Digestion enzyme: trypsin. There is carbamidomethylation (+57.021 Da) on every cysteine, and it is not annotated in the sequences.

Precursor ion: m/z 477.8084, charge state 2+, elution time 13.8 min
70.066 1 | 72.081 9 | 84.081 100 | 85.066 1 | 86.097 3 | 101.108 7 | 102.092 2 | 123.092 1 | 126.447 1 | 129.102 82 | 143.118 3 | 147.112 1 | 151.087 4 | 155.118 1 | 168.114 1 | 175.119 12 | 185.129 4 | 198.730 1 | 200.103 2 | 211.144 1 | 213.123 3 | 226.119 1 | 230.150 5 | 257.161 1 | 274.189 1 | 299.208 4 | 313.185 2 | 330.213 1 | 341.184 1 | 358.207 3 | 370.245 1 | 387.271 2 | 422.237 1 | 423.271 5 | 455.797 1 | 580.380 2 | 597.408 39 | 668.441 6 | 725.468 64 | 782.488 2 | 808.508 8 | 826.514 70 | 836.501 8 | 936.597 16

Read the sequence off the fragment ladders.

The neutral mass of the precursor (m/z 477.8084, 2+) is 953.602 Da.

y series from the C-terminal end, starting value H2O + H+ (19.018):
y1 175.119: +156.101 = R
y2 274.189: +99.070 = V
y3 387.271: +113.082 = L/I
y5 597.408: +210.137 = perhaps L/I + P (order unknown)
y6 668.441: +71.033 = A
y7 725.468: +57.027 = G
y8 826.514: +101.046 = T
Gap between the last y ion and the whole peptide (MH+): 128.10 = K

b series read N-terminus first; origin at a proton (1.007):
b2 230.150: +229.143 = perhaps K + T (order unknown)
b ion 358.207: +128.057 = perhaps Q, or A + G (order unknown)

That gives KTGA[210.137]LVR; these steps do not settle the rest. L stands for leucine or isoleucine, which have the same mass.

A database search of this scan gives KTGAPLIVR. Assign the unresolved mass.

PL weighs 210.137, for the gap of 210.137.
Calculated mass 953.602 Da; observed 953.602 Da.

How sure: very high
Peak assignments: 70.066 = immonium P, 72.081 = immonium V, 84.081 = immonium K-NH3, 86.097 = immonium L/I, 101.108 = a1, 175.119 = y1, 211.144 = internal PL, 213.123 = b2-NH3, 226.119 = internal GAP, 230.150 = b2, 257.161 = y2-NH3, 274.189 = y2, 299.208 = y5²⁺, 330.213 = a4, 341.184 = b4-NH3, 358.207 = b4, 370.245 = y3-NH3, 387.271 = y3, 580.380 = y5-NH3, 597.408 = y5, 668.441 = y6, 725.468 = y7, 808.508 = y8-H2O, 826.514 = y8